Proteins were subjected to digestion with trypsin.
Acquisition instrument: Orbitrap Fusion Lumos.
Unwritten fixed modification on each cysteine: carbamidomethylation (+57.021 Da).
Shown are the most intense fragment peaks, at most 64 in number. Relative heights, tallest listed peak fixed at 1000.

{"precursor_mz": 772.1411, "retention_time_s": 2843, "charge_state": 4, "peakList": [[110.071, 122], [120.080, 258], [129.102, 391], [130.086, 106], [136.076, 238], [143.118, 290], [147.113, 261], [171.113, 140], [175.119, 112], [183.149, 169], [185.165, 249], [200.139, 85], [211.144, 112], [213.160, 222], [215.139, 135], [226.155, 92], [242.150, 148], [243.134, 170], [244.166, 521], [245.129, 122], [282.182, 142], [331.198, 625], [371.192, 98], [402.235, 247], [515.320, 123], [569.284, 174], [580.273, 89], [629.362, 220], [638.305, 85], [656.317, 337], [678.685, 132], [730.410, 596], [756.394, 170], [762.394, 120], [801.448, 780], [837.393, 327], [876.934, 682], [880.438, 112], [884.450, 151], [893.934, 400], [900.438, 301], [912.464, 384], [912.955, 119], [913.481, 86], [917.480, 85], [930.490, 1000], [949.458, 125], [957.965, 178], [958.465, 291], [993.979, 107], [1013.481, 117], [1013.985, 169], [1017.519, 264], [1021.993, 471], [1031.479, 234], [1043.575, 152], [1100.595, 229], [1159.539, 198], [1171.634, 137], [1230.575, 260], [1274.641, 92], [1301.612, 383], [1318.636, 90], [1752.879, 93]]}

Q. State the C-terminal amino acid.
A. The residue is lysine (K).

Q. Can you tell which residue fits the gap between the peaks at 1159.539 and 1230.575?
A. The match is alanine (A): gap 71.036, residue mass 71.037.

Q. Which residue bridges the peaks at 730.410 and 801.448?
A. It works out to 71.038, which fits alanine (A) (residue mass 71.037).

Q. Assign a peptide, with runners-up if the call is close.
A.
1. VGGAFHSPFMQAAKDELQAGIEATNIASPK (confidence 0.99)

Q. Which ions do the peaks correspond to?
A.
imm(H) 110.071
imm(F) 120.080
a2 129.102
y1-NH3 130.086
internal GI-CO 143.118
y1 147.113
internal GI 171.113
internal AK 200.139
internal EL-CO 215.139
y2-H2O 226.155
internal LQ 242.150
internal EL 243.134
y2 244.166
internal PF 245.129
y3 331.198
internal ELQ 371.192
y4 402.235
y5 515.320
b6 569.284
b11^2 580.273
y6 629.362
b7-H2O 638.305
b7 656.317
y7 730.410
y8 801.448
b16^2 837.393
b17^2 893.934
b9 900.438
y9 930.490
b18-NH3^2 949.458
b18^2 957.965
b18^2 isotope 958.465
b20^2 1021.993
b10 1031.479
y10 1043.575
y11 1100.595
b11 1159.539
y12 1171.634
b12 1230.575
b13 1301.612

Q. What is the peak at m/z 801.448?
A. The annotation at m/z 801.448 is y8, which stands for the last 8 residues (ATNIASPK), charge 1+.

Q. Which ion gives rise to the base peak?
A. That's y9 at m/z 930.490, in other words the last 9 residues (EATNIASPK), charge 1+.

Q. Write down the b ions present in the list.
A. b6, b7, b9, b10, b11, b12, b13, b16, b17, b18 and b20.